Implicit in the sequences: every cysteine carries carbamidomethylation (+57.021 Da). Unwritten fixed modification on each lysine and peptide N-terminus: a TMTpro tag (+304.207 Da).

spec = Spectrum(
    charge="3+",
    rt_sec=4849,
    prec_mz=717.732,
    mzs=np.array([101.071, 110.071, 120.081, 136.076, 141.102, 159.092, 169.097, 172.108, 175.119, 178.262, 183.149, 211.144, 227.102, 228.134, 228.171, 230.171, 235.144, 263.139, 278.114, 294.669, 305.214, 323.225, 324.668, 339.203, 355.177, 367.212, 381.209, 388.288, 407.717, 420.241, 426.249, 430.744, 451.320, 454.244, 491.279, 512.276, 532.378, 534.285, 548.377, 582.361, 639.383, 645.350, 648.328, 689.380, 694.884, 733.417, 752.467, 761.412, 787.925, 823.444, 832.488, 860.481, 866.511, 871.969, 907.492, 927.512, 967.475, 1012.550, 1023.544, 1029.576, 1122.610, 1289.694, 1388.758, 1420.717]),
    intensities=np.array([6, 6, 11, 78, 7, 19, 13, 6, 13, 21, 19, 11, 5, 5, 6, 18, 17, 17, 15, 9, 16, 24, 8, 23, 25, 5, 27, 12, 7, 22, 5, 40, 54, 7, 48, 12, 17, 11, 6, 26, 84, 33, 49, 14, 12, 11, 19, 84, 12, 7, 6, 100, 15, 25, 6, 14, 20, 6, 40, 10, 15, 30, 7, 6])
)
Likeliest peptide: NDNLVYVYNLGMK 0.98
Monoisotopic mass: 2150.1691 Da | Intensity explained: 51% | Cleavages seen: 11 of 12 | Protein: Laminin subunit alpha-4 (Lama4, P97927) | Measured neutral mass: 2150.174 Da | Residues whose order the peaks leave open: N1-D2
Interpreted peaks: y1 +K at 451.320, y2 +M at 582.361, y3 +G at 639.383, y4 +L at 752.467, y5 +N at 866.511, y6 +Y at 1029.576, b2 +ND at 534.285, b3 +N at 648.328, b4 +L at 761.412, b5 +V at 860.481, b6 +Y at 1023.544, b7 +V at 1122.610, y6-17 at 1012.550, a4 at 733.417, a5 at 832.488, int. NL at 228.134, int. VY-28 at 235.144, int. VY at 263.139, int. YN at 278.114, imm. Y at 136.076, cleaved tag at 305.214

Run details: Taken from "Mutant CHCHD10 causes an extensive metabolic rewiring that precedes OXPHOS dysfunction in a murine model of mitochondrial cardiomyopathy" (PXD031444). In terms of species, the sample is from Mus musculus. Recorded for this sample: material: heart. The enzyme used for digestion was trypsin. The peptide ions were fragmented by HCD; the mass spectrometer was Orbitrap Fusion Lumos.